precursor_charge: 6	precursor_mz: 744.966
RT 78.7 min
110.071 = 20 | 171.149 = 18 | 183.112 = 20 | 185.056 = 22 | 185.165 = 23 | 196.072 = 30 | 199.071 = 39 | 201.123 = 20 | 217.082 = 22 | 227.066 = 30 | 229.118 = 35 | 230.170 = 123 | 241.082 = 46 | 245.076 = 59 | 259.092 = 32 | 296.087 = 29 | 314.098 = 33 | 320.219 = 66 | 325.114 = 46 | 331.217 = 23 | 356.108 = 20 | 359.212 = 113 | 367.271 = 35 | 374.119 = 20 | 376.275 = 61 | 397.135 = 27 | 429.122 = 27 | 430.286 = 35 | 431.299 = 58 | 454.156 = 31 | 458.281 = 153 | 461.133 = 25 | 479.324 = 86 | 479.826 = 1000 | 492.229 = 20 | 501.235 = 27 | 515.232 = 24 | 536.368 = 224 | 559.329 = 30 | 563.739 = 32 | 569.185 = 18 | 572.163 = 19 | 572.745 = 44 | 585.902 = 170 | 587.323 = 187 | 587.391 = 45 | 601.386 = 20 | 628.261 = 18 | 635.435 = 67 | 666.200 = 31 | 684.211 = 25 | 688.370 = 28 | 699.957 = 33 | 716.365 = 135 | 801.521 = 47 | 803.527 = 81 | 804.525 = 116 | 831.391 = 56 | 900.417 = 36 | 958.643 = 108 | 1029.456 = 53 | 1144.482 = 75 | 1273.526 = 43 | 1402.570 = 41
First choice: [TMT6plex]-EVEEDS[Phospho]EDEEM[Oxidation]S[Phospho]EDEEDDS[Phospho]S[Phospho]GEEVVIPQK[TMT6plex]K[TMT6plex] (0.98)
Mods: a TMT 6/10/11-plex tag on the N-terminus, phosphorylation on S6, oxidation on M11, phosphorylation on S12, phosphorylation on S19, phosphorylation on S20, a TMT 6/10/11-plex tag on K29 and a TMT 6/10/11-plex tag on K30
Formula: C161[13C]12H277N36[15N]3O87P4S
Theoretical neutral mass: 4463.7435 Da
Backbone bonds with an ion: 13 of 29
Peak annotations: 201.123 internal-VE-CO; 217.082 internal-ED-CO; 227.066 internal-ED-H2O; 229.118 internal-VE; 230.170 intact tag; 241.082 internal-EE-H2O; 245.076 internal-ED; 259.092 internal-EE; 320.219 y4+++; 331.217 a1; 356.108 internal-EED-H2O; 359.212 b1; 367.271 y2++; 374.119 internal-EED; 376.275 y1; 430.286 a2; 431.299 y3++; 458.281 b2; 479.826 y4++; 536.368 y5++; 559.329 a3; 585.902 y6++; 587.323 b3; 635.435 y7++; 688.370 a4; 699.957 y8++; 716.365 b4; 831.391 b5; 900.417 b6-H3PO4; 958.643 y4; 1029.456 b7-H3PO4; 1144.482 b8-H3PO4; 1273.526 b9-H3PO4; 1402.570 b10-H3PO4

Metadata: Source organism: Homo sapiens. Recorded for this sample: material: biliary tract cancer cells; strain: KKU-100; time: 15 min; extract: Fe(III)-IMAC phosphopeptide enrichment. The sample was digested using trypsin. Instrument: Q Exactive.